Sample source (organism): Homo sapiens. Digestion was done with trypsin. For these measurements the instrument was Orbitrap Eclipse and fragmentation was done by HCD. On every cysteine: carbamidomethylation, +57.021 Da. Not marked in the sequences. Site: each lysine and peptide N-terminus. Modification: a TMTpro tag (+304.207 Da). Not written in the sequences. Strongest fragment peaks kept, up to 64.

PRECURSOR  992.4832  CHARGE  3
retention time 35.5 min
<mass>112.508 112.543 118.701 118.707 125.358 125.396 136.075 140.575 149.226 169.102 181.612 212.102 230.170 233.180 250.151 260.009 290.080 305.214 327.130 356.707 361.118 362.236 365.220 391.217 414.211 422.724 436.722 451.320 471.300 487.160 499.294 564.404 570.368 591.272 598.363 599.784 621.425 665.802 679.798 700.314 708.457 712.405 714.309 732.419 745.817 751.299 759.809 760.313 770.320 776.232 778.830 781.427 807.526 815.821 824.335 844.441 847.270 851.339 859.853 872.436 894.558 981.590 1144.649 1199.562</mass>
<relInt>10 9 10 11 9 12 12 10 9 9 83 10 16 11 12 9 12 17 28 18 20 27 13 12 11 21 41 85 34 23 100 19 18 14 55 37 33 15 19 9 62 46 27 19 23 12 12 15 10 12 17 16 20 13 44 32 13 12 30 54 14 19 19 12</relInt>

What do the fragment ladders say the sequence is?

Neutral precursor mass: 2974.428 Da, from m/z 992.4832 at charge 3+.

The y ladder begins at 19.018 (water plus a proton) and is read from the C-terminus:
y1 451.320: +432.302 = K(+304.21)
y2 564.404: +113.084 = L/I
y3 621.425: +57.021 = G
y4 708.457: +87.032 = S
y5 807.526: +99.069 = V
y6 894.558: +87.032 = S
y7 981.590: +87.032 = S
y8 1144.649: +163.059 = Y
What is left from the last y ion to MH+: 1830.79 = a stretch that the mass alone does not identify

b ions read from the N-terminal end; the starting point is a proton (1.007):
b1 362.236: +361.229 = G with the terminal +304.21
b2 499.294: +137.058 = H
b3 598.363: +99.069 = V
b4 712.405: +114.042 = N
b5 872.436: +160.031 = C(+57.02)

From b 872.436, y 1144.649 and the neutral mass: 959.36 = a stretch that the mass alone does not identify

That gives GHVNC{959.36}YSSVSGLK; these steps do not settle the rest. L is written for L/I.

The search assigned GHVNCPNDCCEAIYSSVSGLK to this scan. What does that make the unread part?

- PNDC[Carbamidomethyl]C[Carbamidomethyl]EAI: calculated 959.348, observed 959.36
The whole peptide comes to 2974.423 Da, against 2974.428 measured.

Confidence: almost certain, 99%
Peak labels: {"y_1": 451.320, "y_2": 564.404, "y_3": 621.425, "y_4": 708.457, "y_5": 807.526, "y_6": 894.558, "y_7": 981.590, "y_8": 1144.649, "b_1": 362.236, "b_2": 499.294, "b_2++": 250.151, "b_3": 598.363, "b_4": 712.405, "b_4++": 356.707, "b_5": 872.436, "b_5++": 436.722, "b_8++": 599.784, "b_9++": 679.798, "b_10++": 759.809, "b_11++": 824.335, "b_12++": 859.853, "b_8-NH3++": 591.272, "b_10-NH3++": 751.299, "b_11-NH3++": 815.821, "b_12-NH3++": 851.339, "a_2": 471.300, "a_3": 570.368, "a_5": 844.441, "internal-PN": 212.102, "internal-CE": 290.080, "internal-PND": 327.130, "internal-CEA": 361.118, "internal-CPND": 487.160, "internal-PNDCCE": 776.232, "imm Y": 136.075, "whole tag": 305.214, "b_10++ isotope": 760.313}